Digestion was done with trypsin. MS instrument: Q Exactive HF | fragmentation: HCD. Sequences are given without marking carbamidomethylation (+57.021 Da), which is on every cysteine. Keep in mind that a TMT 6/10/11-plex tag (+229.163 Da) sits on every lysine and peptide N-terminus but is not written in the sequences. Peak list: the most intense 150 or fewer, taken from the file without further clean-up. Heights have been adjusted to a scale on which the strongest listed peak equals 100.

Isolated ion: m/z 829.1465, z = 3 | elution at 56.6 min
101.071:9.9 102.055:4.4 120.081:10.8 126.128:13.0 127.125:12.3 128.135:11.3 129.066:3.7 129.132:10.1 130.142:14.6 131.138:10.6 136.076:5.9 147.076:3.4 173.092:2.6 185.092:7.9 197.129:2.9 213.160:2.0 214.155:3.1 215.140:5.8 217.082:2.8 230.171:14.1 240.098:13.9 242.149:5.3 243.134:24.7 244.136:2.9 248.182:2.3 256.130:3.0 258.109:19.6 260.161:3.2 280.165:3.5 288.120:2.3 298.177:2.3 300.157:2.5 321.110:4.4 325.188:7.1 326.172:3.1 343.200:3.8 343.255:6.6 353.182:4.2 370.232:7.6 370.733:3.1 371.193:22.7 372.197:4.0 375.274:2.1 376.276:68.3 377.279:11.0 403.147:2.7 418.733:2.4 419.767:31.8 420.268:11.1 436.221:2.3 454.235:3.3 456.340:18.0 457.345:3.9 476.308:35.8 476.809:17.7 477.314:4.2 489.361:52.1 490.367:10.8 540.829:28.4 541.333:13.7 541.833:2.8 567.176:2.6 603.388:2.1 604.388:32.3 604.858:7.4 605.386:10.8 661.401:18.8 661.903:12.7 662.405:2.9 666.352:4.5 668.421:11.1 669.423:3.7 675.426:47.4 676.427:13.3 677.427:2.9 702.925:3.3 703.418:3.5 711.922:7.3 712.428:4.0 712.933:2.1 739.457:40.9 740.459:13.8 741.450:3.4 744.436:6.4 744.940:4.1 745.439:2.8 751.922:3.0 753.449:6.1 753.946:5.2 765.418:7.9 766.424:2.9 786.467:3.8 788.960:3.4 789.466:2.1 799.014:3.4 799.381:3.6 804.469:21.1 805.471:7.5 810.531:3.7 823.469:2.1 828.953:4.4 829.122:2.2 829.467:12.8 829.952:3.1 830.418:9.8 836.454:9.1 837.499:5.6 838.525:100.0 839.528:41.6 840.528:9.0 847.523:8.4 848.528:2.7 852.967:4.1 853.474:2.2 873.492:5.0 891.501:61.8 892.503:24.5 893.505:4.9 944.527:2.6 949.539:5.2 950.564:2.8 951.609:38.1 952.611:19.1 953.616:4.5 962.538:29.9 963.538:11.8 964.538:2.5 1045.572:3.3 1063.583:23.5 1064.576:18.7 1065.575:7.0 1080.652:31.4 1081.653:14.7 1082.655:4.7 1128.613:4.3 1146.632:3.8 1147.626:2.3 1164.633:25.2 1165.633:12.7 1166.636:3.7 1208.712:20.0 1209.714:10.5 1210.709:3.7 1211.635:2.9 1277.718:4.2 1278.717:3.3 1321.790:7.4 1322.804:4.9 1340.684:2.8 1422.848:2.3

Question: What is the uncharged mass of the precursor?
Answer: 2484.418 Da, which is the difference m/z − 1.00728 multiplied by 3.

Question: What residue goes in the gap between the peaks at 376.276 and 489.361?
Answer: Observed 113.085, residue mass 113.084, matched to leucine or isoleucine (L/I).

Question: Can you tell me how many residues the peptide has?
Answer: 19 amino acid residues.

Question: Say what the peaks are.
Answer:
y1 +K	376.276
y2 +I	489.361
y3 +D	604.388
y4 +A	675.426
y5 +E	804.469
y6 +S	891.501
y7 +A	962.538
y8 +T	1063.583
y9 +T	1164.633
y10 +L	1277.718
b1 +L	343.255
b2 +L	456.340
b4 +PD	668.421
b5 +A	739.457
b6 +V	838.525
b7 +L	951.609
b8 +E	1080.652
b9 +Q	1208.712
b10 +L	1321.790
b11 +T	1422.848
y6-18	873.492
y7-18	944.527
y8-18	1045.572
y9-18	1146.632
a6	810.531
p-17(3+)	823.469
internal TA	173.092
internal LT-18	197.129
internal VL	213.160
internal QL-28	214.155
internal LT	215.140
internal SE	217.082
internal EQ-18	240.098
internal QL	242.149
internal LE	243.134
internal EQ	258.109
internal ASE	288.120
internal ADI	300.157
internal QLT-18	325.188
internal LPD	326.172
internal QLT	343.200
internal LEQ-18	353.182
internal LEQ	371.193
internal SEAD	403.147
Q immonium	101.071
E immonium	102.055
cleaved tag	230.171
reporter ion	126.128
reporter ion	127.125
reporter ion	128.135
reporter ion	129.132
reporter ion	130.142
reporter ion	131.138
internal LE iso1	244.136
internal LEQ iso1	372.197
y1 iso1	377.279
b2 iso1	457.345
y2 iso1	490.367
y3 iso1	605.386
b4 iso1	669.423
y4 iso1	676.427
y4 iso2	677.427
b5 iso1	740.459
y5 iso1	805.471
b6 iso1	839.528
b6 iso2	840.528
y6 iso1	892.503
y6 iso2	893.505
b7 iso1	952.611
b7 iso2	953.616
y7 iso1	963.538
y7 iso2	964.538
b8 iso1	1081.653
b8 iso2	1082.655
y9-18 iso1	1147.626
y9 iso1	1165.633
y9 iso2	1166.636
b9 iso1	1209.714
b9 iso2	1210.709
y10 iso1	1278.717
b10 iso1	1322.804

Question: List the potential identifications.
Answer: LLPDAVLEQLTTASEADIK, probability 99%

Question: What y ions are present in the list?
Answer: y1, y2, y3, y4, y5, y6, y7, y8, y9 and y10.

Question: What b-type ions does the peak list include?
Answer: b1, b2, b4, b5, b6, b7, b8, b9, b10 and b11.

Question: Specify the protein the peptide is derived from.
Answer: Nucleolar protein 7 (Nol7, D3ZAQ6), residues 157 to 175; the same sequence is also encoded elsewhere (other genes: 1).

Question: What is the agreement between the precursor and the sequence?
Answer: Referenced to the computed m/z of 829.1437, the error is +3.4 ppm.